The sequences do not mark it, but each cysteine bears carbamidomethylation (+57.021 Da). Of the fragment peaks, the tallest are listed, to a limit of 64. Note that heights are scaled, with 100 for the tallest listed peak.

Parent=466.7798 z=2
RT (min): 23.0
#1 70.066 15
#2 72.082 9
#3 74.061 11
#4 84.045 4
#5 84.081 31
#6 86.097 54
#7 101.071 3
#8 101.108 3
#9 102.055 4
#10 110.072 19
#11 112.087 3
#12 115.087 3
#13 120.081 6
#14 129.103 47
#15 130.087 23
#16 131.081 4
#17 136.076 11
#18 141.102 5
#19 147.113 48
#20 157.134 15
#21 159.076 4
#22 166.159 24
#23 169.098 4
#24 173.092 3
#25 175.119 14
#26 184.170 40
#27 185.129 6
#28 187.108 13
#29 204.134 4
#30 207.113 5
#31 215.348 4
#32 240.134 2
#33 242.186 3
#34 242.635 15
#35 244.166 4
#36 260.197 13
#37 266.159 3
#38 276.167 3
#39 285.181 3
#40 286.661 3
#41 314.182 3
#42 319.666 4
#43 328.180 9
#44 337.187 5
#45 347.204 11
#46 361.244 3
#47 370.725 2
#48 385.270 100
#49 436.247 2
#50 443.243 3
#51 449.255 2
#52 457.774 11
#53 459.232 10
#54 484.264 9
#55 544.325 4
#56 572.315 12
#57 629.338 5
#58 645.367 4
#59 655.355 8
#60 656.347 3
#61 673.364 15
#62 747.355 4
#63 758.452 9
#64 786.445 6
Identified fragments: 147.113 is y(1) +K; 260.197 is y(2) +L; 361.244 is y(3) +T; 459.232 is b(4); 572.315 is b(5) +L; 286.661 is b(5)²⁺; 673.364 is b(6) +T; 337.187 is b(6)²⁺; 786.445 is b(7) +L; 129.103 is y(1)-H2O; 130.087 is y(1)-NH3; 242.186 is y(2)-H2O; 655.355 is b(6)-H2O; 328.180 is b(6)-H2O²⁺; 645.367 is a(6); 758.452 is a(7); 457.774 is precursor-H2O²⁺; 74.061 is Imm-T; 84.081 is Imm-K-NH3; 86.097 is Imm-L/I; 101.108 is Imm-K; 112.087 is Imm-R-NH3
Potential peptides:
1) RSTNLTLK (0.95)
Modifications: none
Chemical formula: C39H73N13O13
Monoisotopic mass: 931.5451 Da
From protein: Small ribosomal subunit protein bS18c (rps18, D1J7B6)
Residues: 74-81
Residues the ladder does not order: R1-N4

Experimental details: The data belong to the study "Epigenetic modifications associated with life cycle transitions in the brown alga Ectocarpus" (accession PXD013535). Material from Ectocarpus siliculosus was analysed. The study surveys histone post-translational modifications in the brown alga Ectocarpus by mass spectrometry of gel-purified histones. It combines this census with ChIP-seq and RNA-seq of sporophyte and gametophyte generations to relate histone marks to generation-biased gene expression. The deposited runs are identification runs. Sample details: strain: Ec32; material: histones from isolated nuclei; extract: acid-extracted histones, SDS-PAGE gel band, protease digest. Enzyme used for proteolysis: trypsin. The instrument was Q Exactive HF-X, and the fragmentation method was HCD.